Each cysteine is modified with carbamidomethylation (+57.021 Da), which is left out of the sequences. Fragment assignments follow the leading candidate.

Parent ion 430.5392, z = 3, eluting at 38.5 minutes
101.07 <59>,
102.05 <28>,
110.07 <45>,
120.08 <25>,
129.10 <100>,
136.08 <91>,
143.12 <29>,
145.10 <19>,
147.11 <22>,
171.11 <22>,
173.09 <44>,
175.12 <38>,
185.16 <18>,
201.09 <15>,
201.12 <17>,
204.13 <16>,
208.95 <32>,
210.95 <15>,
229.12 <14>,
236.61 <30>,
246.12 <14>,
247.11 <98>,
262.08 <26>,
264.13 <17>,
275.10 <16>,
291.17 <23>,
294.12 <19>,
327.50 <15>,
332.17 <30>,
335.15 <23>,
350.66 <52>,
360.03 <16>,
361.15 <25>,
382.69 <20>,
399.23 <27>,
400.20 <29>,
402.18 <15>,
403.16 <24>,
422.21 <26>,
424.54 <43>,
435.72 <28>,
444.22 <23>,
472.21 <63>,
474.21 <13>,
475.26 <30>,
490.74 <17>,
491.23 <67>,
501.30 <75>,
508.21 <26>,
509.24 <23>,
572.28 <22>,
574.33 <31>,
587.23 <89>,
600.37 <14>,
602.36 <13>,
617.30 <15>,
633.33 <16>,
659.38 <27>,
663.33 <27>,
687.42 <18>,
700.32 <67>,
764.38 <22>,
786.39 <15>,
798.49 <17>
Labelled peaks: {"y1 +R": 175.12, "y2 +C": 335.15, "y3 +H": 472.21, "y3++": 236.61, "y4 +D": 587.23, "y4++": 294.12, "y5 +I": 700.32, "y5++": 350.66, "y6++ +V": 400.20, "y7++ +A": 435.72, "y8-H2O++": 490.74, "b2-NH3": 275.10, "b3-H2O": 402.18, "b3-NH3": 403.16, "b5-H2O": 572.28, "a1": 101.07, "a2": 264.13, "parent-H2O+++": 424.54, "int. AV-CO": 143.12, "int. AV": 171.11, "int. ID-CO": 201.12, "int. ID": 229.12, "imm(H)": 110.07, "imm(Y)": 136.08}
Sequence: QYQAVIDHCR, almost certain, 99%
Mods: only the fixed ones
Molecular formula: C54H84N18O17S
Calculated monoisotopic mass: 1288.5983 Da
Matched intensity: 44%
Cleavages seen: 7 of 9
Observed mass: 1288.596 Da
Order taken from the database: Q1-Q3

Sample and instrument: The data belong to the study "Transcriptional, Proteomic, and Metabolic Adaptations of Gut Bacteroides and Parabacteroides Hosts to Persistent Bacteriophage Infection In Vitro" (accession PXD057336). Proteins were subjected to digestion with trypsin. The instrument in this experiment was Orbitrap Exploris 480; ions were fragmented by HCD.